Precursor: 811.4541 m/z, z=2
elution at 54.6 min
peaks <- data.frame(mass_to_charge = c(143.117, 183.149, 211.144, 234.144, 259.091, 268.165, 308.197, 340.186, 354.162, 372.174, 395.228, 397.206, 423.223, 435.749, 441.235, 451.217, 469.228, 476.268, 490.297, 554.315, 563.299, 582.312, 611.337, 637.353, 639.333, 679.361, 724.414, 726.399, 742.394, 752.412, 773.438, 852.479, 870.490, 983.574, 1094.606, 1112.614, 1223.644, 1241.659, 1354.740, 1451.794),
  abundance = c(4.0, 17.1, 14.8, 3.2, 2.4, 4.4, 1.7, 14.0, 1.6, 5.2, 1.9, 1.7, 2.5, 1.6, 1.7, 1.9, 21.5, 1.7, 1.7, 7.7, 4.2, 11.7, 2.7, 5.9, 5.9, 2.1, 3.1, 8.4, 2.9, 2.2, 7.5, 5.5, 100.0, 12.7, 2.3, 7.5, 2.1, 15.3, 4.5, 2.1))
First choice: GIPLEELPPLSLESK [99%]
Mods: none; Chemical formula: C74H124N16O24; Theoretical neutral mass: 1620.8974 Da; Precursor mass error: -2.3 ppm; Intensity explained: 93%; Bonds covered: 10 of 14; Neutral mass: 1620.894 Da
Fragment annotation: 143.117 a2+, 183.149 internal-IP-CO, 211.144 internal-IP, 234.144 y2+, 259.091 internal-EE, 268.165 b3+, 308.197 internal-LPP, 340.186 internal-PLE, 354.162 internal-LEE-H2O, 372.174 internal-LEE, 395.228 internal-PPLS, 435.749 y8++, 469.228 internal-PLEE, 476.268 y4+, 563.299 y5+, 582.312 internal-PLEEL, 611.337 a6+, 637.353 internal-PPLSLE, 639.333 b6+, 679.361 internal-PLEELP, 726.399 y13++, 752.412 b7+, 773.438 y7+, 852.479 y8-H2O+, 870.490 y8+, 983.574 y9+, 1094.606 y10-H2O+, 1112.614 y10+, 1223.644 y11-H2O+, 1241.659 y11+, 1354.740 y12+, 1451.794 y13+

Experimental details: The sample: run type: standard. Acquired with HCD fragmentation. These are synthetic peptides, not a digest.